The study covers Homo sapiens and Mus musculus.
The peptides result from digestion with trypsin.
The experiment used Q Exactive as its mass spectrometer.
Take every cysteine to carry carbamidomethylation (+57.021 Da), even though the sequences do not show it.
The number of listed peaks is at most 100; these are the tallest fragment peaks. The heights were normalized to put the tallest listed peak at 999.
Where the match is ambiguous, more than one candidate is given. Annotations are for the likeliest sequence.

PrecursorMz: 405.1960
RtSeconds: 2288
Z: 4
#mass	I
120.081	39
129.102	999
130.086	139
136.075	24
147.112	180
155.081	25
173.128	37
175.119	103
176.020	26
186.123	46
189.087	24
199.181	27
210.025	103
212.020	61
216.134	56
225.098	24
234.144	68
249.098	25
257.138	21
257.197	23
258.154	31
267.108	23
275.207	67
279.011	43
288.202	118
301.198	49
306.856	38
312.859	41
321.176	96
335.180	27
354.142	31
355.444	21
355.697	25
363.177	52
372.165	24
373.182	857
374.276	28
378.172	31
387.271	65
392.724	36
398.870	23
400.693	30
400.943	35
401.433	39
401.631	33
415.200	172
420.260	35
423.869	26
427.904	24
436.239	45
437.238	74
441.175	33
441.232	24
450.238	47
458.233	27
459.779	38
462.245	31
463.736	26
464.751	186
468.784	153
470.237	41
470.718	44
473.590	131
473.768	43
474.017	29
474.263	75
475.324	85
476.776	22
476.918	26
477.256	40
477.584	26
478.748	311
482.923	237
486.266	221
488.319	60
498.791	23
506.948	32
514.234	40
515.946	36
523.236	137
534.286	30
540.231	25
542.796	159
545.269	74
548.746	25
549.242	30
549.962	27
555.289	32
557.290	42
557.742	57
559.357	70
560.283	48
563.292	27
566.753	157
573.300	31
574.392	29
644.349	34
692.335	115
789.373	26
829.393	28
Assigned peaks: 147.112 y1 +K, 234.144 y2 +S, 321.176 y3 +S, 458.233 y4 +H, 545.269 y5 +S, 692.335 y6 +F, 829.393 y7 +H, 415.200 y7++, 523.236 y9++ +SE, 566.753 y10++ +S, 378.172 y10+++, 258.154 b2 +RT, 373.182 b3 +D, 486.266 b4 +L, 573.300 b5 +S, 789.373 b7 +SE, 129.102 y1-H2O, 130.086 y1-NH3, 216.134 y2-H2O, 470.718 y8-H2O++, 514.234 y9-H2O++, 555.289 b5-H2O, 400.693 parent-H2O++++, 354.142 int. SEH, 372.165 int. HFS, 441.175 int. SSEH, 120.081 imm. F, 400.943 parent-H2O++++ M+1
Best hit: RTDLSSEHFSHSSK 0.99
Chemical formula: C67H104N22O25; Calculated monoisotopic mass: 1616.7543 Da; Cleavages seen: 11 of 13; Measured neutral mass: 1616.755 Da